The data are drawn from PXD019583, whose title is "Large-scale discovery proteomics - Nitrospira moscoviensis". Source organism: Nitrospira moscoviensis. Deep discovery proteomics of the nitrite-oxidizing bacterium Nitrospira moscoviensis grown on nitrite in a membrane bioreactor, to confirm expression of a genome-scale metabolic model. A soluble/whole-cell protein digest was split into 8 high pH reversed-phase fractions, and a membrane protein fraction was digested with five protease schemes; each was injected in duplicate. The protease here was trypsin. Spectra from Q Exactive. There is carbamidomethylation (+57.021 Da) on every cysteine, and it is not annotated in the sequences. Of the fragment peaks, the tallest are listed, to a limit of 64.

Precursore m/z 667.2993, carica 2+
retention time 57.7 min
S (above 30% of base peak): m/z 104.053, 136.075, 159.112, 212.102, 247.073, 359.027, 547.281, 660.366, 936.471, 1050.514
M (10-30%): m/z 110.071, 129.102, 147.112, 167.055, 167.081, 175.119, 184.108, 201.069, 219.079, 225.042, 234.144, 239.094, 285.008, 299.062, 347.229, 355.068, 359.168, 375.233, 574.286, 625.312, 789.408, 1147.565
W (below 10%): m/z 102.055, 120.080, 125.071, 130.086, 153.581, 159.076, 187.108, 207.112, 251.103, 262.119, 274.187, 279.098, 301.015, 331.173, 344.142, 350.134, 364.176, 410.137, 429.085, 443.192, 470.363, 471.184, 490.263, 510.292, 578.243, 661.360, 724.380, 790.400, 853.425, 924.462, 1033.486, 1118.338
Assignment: MDYAEVDYISK
Estimated confidence: firm
Molecular formula: C59H88N12O21S; Precursor error: -5.0 ppm; Intensity explained: 28%; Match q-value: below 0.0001; Protein: Alternative thymidylate synthase-like protein (NITMOv2_4862, A0A0K2GJU8); Taxon: Nitrospira moscoviensis; Observed mass: 1332.584 Da; Stretches of unproven order: M1-D2
Ion assignments:
E immonium	102.06
M immonium	104.05
y1-H2O	129.10
y1-NH3	130.09
Y immonium	136.08
y1	147.11
a2	219.08
y2	234.14
b2	247.07
EVD internal	344.14
y3	347.23
DYA internal	350.13
b3	410.14
y4	510.29
y5	625.31
y6	724.38
y7	853.43
y8	924.46
Probable co-eluting peptide: SVPNFEIGDTVR [z=2] - y1 175.12, b2 187.11, y2 274.19, y3 375.23, y4 490.26, y5 547.28, y6 660.37, y7 789.41, y8 936.47, y9 1050.51, y10 1147.57